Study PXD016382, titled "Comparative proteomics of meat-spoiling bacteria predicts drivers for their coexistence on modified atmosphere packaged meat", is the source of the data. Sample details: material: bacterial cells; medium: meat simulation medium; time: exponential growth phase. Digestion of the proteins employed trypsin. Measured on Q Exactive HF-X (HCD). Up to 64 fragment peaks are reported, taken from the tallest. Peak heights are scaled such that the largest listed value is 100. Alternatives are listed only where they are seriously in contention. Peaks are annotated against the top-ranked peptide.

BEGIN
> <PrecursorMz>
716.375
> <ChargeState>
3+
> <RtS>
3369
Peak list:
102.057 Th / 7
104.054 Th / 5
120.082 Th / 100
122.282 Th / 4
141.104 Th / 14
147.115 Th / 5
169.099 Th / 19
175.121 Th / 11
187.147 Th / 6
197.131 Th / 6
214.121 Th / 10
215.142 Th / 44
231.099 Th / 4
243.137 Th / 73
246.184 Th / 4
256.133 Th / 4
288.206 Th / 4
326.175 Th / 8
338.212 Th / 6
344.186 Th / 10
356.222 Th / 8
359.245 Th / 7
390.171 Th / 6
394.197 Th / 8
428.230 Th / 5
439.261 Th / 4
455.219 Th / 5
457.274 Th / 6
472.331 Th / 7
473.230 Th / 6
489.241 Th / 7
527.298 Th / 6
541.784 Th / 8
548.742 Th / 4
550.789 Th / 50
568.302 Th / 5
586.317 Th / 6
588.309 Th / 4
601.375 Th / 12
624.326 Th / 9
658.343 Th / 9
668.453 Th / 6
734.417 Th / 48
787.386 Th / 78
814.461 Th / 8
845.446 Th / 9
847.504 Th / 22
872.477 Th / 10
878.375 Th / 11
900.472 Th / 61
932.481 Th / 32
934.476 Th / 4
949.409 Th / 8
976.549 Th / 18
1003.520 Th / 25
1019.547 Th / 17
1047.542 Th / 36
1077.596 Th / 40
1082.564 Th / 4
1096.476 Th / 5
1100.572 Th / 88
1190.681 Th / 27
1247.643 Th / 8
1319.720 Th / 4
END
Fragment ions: 175.121 (y1) | 288.206 (y2) | 359.245 (y3) | 472.331 (y4) | 601.375 (y5) | 845.446 (y7) | 932.481 (y8) | 1003.520 (y9) | 1100.572 (y10) | 550.789 (y10^2) | 1247.643 (y11) | 624.326 (y11^2) | 428.230 (b4) | 527.298 (b5) | 658.343 (b6) | 787.386 (b7) | 394.197 (b7^2) | 900.472 (b8) | 1047.542 (b9) | 1082.564 (y10-H2O) | 541.784 (y10-H2O^2) | 872.477 (a8) | 1019.547 (a9) | 141.104 (int. PA-CO) | 169.099 (int. PA) | 256.133 (int. PAS) | 102.057 (imm(E)) | 104.054 (imm(M)) | 120.082 (imm(F))
Call: VRGDVMEIFPASEDELALR
Estimated probability: 99%
Next best: nothing close
Mods: none; Elemental formula: C93H151N25O31S; Calculated monoisotopic mass: 2146.0729 Da; Matched intensity: 60%; Backbone bonds with an ion: 14 of 18; Order not fixed by the main ion series: V1-D4, E13-D14
Likely interfering peptide: IEITELPYEVVK, 2+, precursor 716.91. Ions: 147.115 (y1) | 243.137 (b2) | 246.184 (y2) | 356.222 (b3) | 457.274 (b4) | 586.317 (b5) | 734.417 (y6) | 847.504 (y7) | 976.549 (y8) | 1077.596 (y9) | 1190.681 (y10) | 1319.720 (y11)